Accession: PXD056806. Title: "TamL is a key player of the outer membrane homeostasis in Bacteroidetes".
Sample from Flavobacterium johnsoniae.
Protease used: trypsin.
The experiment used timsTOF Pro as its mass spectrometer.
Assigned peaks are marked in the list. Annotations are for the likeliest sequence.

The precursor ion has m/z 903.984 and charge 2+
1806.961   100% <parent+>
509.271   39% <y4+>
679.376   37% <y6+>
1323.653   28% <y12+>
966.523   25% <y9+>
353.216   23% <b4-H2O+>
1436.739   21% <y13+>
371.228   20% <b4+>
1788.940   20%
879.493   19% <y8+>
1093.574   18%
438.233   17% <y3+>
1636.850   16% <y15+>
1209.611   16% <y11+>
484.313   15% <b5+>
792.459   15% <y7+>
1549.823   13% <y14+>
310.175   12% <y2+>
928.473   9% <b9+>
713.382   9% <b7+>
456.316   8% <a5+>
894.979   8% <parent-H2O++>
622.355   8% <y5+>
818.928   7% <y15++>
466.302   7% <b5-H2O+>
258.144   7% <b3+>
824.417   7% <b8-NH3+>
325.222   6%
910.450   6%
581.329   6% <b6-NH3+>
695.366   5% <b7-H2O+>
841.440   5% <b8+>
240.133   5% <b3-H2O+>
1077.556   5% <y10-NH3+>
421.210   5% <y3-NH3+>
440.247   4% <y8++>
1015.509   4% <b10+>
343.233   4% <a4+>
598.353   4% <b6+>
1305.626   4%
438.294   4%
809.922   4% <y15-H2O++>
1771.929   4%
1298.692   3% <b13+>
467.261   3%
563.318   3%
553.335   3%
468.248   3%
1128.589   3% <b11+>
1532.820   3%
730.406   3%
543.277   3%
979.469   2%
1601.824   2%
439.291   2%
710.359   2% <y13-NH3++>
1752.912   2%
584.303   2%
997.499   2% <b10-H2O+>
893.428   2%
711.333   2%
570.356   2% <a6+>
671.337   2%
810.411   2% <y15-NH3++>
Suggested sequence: GISILNDQSSLGLAQYK (prob. 99%)
Modified residues: none | Elemental formula: C79H131N21O27 | Theoretical neutral mass: 1805.9523 Da | Matched intensity: 85% | Cleavages seen: 14 of 16 | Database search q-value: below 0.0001 | Precursor neutral mass: 1805.953 Da